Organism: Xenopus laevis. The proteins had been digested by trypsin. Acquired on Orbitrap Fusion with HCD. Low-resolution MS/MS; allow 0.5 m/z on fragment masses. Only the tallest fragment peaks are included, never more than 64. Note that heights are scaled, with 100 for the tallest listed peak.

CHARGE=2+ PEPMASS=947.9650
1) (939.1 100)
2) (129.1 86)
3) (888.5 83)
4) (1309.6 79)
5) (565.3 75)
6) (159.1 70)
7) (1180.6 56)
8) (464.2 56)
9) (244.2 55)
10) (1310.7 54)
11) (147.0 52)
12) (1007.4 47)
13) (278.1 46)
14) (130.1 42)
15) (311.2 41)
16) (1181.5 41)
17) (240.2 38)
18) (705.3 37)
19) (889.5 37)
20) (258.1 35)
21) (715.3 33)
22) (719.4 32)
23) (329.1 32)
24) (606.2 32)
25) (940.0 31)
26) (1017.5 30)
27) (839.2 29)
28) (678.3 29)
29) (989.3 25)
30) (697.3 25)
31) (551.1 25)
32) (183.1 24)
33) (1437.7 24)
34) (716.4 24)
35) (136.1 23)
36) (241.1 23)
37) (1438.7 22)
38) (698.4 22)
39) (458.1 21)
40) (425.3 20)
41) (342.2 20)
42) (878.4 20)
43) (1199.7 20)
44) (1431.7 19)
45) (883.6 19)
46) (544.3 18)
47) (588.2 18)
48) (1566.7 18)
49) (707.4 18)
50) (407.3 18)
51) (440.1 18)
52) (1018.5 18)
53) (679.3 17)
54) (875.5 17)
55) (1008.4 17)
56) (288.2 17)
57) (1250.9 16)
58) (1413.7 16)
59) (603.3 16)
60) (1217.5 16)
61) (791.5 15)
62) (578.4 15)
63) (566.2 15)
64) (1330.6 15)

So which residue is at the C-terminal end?
That is lysine (K).

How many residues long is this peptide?
Length: 15 residues.

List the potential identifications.
EAQEKEYEPLLTWMK, probability 0.99

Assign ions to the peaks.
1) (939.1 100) [precursor-H2O 2+]
2) (129.1 86) [y1-H2O]
3) (888.5 83) [y7]
4) (1309.6 79) [y10]
5) (565.3 75) [y4]
6) (159.1 70) [imm(W)]
7) (1180.6 56) [y9]
8) (464.2 56) [y3]
9) (244.2 55) [n/a]
10) (1310.7 54) [y10 isotope]
11) (147.0 52) [y1]
12) (1007.4 47) [b8]
13) (278.1 46) [y2]
14) (130.1 42) [n/a]
15) (311.2 41) [n/a]
16) (1181.5 41) [y9 isotope]
17) (240.2 38) [n/a]
18) (705.3 37) [n/a]
19) (889.5 37) [y7 isotope]
20) (258.1 35) [n/a]
21) (715.3 33) [b6]
22) (719.4 32) [y11 2+]
23) (329.1 32) [b3]
24) (606.2 32) [n/a]
25) (940.0 31) [n/a]
26) (1017.5 30) [y8]
27) (839.2 29) [n/a]
28) (678.3 29) [y5]
29) (989.3 25) [b8-H2O]
30) (697.3 25) [b6-H2O]
31) (551.1 25) [n/a]
32) (183.1 24) [b2-H2O]
33) (1437.7 24) [y11]
34) (716.4 24) [n/a]
35) (136.1 23) [imm(Y)]
36) (241.1 23) [n/a]
37) (1438.7 22) [y11 isotope]
38) (698.4 22) [n/a]
39) (458.1 21) [b4]
40) (425.3 20) [n/a]
41) (342.2 20) [n/a]
42) (878.4 20) [b7]
43) (1199.7 20) [n/a]
44) (1431.7 19) [b12]
45) (883.6 19) [y14 2+]
46) (544.3 18) [n/a]
47) (588.2 18) [n/a]
48) (1566.7 18) [y12]
49) (707.4 18) [n/a]
50) (407.3 18) [n/a]
51) (440.1 18) [b4-H2O]
52) (1018.5 18) [y8 isotope]
53) (679.3 17) [n/a]
54) (875.5 17) [n/a]
55) (1008.4 17) [b8 isotope]
56) (288.2 17) [n/a]
57) (1250.9 16) [n/a]
58) (1413.7 16) [b12-H2O]
59) (603.3 16) [n/a]
60) (1217.5 16) [b10]
61) (791.5 15) [y6]
62) (578.4 15) [n/a]
63) (566.2 15) [y4 isotope]
64) (1330.6 15) [b11]

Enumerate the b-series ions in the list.
b3, b4, b6, b7, b8, b10, b11 and b12.

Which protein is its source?
Endoplasmin (hsp90b1.S, Q6PAE3), residues 608 to 622; number of other genes with the same peptide: 1.

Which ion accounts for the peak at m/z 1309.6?
The signal at m/z 1309.6 is annotated y10: the last 10 residues (EYEPLLTWMK), charge 1+.